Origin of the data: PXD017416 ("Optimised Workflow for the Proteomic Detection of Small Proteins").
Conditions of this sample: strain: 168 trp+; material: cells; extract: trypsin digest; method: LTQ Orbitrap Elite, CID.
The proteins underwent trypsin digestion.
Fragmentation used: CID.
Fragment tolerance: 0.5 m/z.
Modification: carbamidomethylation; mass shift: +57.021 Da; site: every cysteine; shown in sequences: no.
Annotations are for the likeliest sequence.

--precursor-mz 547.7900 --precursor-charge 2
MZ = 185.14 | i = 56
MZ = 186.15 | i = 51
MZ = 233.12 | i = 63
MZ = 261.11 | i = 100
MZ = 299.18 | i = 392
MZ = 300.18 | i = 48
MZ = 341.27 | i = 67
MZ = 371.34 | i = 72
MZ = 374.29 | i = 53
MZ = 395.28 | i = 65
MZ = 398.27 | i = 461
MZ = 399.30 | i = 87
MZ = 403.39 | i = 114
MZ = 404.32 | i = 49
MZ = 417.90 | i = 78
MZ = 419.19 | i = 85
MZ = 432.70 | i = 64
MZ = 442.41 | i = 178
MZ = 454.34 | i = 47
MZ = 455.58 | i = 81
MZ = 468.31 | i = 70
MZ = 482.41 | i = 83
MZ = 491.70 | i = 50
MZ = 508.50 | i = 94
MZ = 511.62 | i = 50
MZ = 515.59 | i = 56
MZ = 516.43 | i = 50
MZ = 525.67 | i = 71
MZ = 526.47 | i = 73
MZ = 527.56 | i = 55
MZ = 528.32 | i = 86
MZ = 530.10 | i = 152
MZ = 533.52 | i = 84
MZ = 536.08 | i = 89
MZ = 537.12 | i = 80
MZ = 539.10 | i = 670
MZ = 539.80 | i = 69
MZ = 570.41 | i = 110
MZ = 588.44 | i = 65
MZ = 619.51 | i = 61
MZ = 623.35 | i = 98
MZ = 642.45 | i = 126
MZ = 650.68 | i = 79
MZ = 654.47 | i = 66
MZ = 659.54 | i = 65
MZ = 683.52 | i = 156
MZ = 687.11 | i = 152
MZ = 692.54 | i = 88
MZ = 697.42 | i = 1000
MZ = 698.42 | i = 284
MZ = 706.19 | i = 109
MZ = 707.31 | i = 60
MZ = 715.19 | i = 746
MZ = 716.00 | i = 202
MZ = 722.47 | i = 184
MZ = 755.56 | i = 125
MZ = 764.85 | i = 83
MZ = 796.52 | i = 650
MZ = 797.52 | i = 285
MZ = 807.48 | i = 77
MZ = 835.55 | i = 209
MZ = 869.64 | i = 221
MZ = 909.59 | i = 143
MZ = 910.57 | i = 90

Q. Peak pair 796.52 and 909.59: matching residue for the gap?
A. Gap 113.07: leucine or isoleucine (L/I), residue mass 113.08.

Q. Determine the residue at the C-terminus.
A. It is arginine (R).

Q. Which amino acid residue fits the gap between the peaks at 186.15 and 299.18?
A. The two peaks differ by 113.03; this matches leucine or isoleucine (L/I), residue mass 113.08.

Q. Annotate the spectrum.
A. y3 +NNR 403.39, y5 +FF 697.42, y6 +V 796.52, y7 +L 909.59, y7^2+ 455.58, b2 +NA 186.15, b3 +L 299.18, b4 +V 398.27, b6 +FF 692.54, b5-NH3 528.32, p-H2O^2+ 539.10, b4 M+1 399.30, y5 M+1 698.42, y6 M+1 797.52, y7 M+1 910.57

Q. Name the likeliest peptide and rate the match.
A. NALVFFNNR (confidence 95%)

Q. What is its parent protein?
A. Inosose isomerase (iolI, P42419), residues 66 to 74.

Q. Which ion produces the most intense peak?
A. The signal at m/z 697.42 corresponds to y5, namely the last 5 residues (FFNNR), charge 1+.

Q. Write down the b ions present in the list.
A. b2, b3, b4 and b6.

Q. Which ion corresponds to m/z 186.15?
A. The signal at m/z 186.15 is annotated b2: the first 2 residues (NA), charge 1+.